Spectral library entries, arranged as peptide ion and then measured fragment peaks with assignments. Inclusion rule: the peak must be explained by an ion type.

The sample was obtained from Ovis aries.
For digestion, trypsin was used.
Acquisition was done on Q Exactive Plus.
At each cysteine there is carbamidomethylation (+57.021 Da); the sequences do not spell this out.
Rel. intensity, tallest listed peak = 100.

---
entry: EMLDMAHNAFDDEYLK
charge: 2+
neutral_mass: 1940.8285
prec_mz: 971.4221
Mz: [136.076, 147.113, 1114.503, 260.197, 252.109, 1251.562, 261.090, 233.095, 1519.586, 471.191, 1000.468, 423.262, 1322.604, 1390.527, 929.424, 667.331, 552.303, 828.340, 1682.669, 1013.414, 229.117, 1502.559, 356.164, 1501.559, 489.200, 360.158, 782.347, 995.412, 1568.678, 942.380, 209.103, 924.368, 1373.522, 1665.636, 1160.481, 800.339]
RelativeIntensity: [100, 80, 62, 60, 53, 51, 49, 48, 44, 38, 34, 34, 33, 28, 28, 27, 25, 24, 24, 23, 21, 21, 20, 20, 19, 18, 17, 17, 17, 16, 16, 15, 14, 14, 14, 14]
annotation: ["immonium Y", "y1", "y9", "y2", "internal HN", "y10", "b2", "a2", "b13", "b4-H2O", "y8", "y3", "y11", "b12", "y7", "y5", "y4", "b7", "b14", "b9", "internal LD", "b13-NH3", "b3-H2O", "b13-H2O", "b4", "internal MLD", "y6", "b9-H2O", "y13", "b8", "internal AH", "b8-H2O", "b12-NH3", "b14-NH3", "b10", "a7"]
P(correct): 99%

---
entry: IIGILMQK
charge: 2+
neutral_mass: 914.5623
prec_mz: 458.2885
Mz: [86.097, 199.180, 284.197, 406.211, 689.398, 129.102, 258.144, 143.118, 147.113, 84.081, 275.170, 227.175, 171.112, 260.106, 130.086, 519.295, 84.045, 104.053, 257.161, 101.071, 245.130, 217.136, 415.237, 802.485]
RelativeIntensity: [100, 24, 11, 9, 7, 7, 7, 6, 6, 5, 4, 4, 4, 4, 4, 3, 3, 3, 3, 2, 2, 2, 1, 1]
annotation: ["immonium L/I", "a2", "b3", "y3", "y6", "y1-H2O", "y2-NH3", "internal IG-CO", "y1", "immonium K-NH3", "y2", "b2", "internal IG", "internal MQ", "y1-NH3", "y4", "immonium Q-NH3", "immonium M", "y2-H2O", "immonium Q", "internal LM", "internal LM-CO", "internal GILM", "y7"]
P(correct): 99%